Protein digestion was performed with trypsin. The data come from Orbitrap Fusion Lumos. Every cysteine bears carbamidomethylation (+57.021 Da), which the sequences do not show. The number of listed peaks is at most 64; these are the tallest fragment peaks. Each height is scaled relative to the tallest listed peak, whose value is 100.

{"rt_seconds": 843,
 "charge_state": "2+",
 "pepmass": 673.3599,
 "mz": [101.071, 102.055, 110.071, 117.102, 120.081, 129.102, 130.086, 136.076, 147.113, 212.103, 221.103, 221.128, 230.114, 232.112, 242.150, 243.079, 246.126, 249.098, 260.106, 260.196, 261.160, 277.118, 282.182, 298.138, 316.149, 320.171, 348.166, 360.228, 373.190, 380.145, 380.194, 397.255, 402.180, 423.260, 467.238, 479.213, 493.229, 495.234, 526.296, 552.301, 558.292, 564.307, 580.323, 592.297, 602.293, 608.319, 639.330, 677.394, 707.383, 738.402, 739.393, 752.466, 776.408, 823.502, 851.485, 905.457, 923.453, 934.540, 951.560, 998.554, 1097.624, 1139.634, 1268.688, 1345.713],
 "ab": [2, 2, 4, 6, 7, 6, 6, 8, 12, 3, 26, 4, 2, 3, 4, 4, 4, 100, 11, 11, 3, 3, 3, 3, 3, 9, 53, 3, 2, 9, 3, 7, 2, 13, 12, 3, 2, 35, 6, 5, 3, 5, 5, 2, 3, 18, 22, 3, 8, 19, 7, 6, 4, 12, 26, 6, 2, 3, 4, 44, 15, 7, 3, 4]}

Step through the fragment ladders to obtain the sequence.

The neutral mass of the precursor (m/z 673.3599, 2+) is 1344.705 Da.

y ions in order from the C-terminus, measured from water plus a proton (19.018):
y1 147.113: +128.095 = K
y2 260.196: +113.083 = L/I
y3 423.260: +163.064 = Y
y4 552.301: +129.041 = E
y5 639.330: +87.029 = S
y6 738.402: +99.072 = V
y7 851.485: +113.083 = L/I
y8 998.554: +147.069 = F
y9 1097.624: +99.070 = V
Gap between the last y ion and the whole peptide (MH+): 248.09 = a gap (could be M(+15.99) + T, in either order)

Beginning at a proton (1.007), read the b ions from the N-terminus:
b2 249.098: +248.091 = a gap (could be M(+15.99) + T, in either order)
b3 348.166: +99.068 = V
b4 495.234: +147.068 = F
b5 608.319: +113.085 = L/I
b6 707.383: +99.064 = V
b8 923.453: +216.070 = a gap (could be D + T, or E + S, in either order)
MH+ less water exceeds the last b ion by 404.25, corresponding to a gap (residues unknown)

That gives <gap 248.091>VFLVSEYLK; these steps do not settle the rest. Mass does not tell L from I, so L stands for either.

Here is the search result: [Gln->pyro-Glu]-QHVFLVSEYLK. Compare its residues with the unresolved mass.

The gap of 248.091 is [Gln->pyro-Glu]-QH, calculated 248.091.
Calculated mass 1344.708 Da; observed 1344.705 Da.

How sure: 0.99
Identified fragments: imm. Q 101.071, imm. E 102.055, imm. H 110.071, imm. F 120.081, y1-H2O 129.102, y1-NH3 130.086, imm. Y 136.076, y1 147.113, a2 221.103, b2 249.098, y2 260.196, FL internal 261.160, VSE-H2O internal 298.138, VSE internal 316.149, y5++ 320.171, b3 348.166, VFL internal 360.228, SEY internal 380.145, y3 423.260, a4 467.238, VSEY internal 479.213, SEYL internal 493.229, b4 495.234, y4 552.301, a5 580.323, b5 608.319, y5 639.330, b6 707.383, y6 738.402, b7-H2O 776.408, y7 851.485, b8-H2O 905.457, b8 923.453, y8 998.554, y9 1097.624, precursor 1345.713